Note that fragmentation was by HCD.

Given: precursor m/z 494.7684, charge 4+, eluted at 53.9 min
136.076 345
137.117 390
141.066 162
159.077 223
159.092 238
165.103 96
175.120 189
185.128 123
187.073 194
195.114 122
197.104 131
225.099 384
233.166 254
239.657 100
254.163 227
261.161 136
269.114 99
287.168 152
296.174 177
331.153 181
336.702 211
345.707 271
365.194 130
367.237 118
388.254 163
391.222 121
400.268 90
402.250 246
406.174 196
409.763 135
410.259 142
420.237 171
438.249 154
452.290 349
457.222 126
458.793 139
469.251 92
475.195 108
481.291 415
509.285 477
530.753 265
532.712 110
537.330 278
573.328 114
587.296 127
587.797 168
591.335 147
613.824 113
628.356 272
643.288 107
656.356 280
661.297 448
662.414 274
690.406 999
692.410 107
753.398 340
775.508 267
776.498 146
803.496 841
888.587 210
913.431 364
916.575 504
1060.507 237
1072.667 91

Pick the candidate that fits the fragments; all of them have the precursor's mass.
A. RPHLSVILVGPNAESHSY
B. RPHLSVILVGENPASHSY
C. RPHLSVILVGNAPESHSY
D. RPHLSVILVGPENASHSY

The answer is B, RPHLSVILVGENPASHSY.

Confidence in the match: good, 90%
Identified fragments: 136.076: imm Y; 254.163: b2; 269.114: y2; 287.168: b5-H2O++; 296.174: b5++; 331.153: y6++; 336.702: b6-H2O++; 345.707: b6++; 391.222: b3; 402.250: b7++; 406.174: y3; 458.793: b8++; 475.195: y4-H2O; 573.328: b5-H2O; 591.335: b5; 643.288: y6-H2O; 661.297: y6; 662.414: a6; 690.406: b6; 803.496: b7; 888.587: a8; 916.575: b8; 1072.667: b10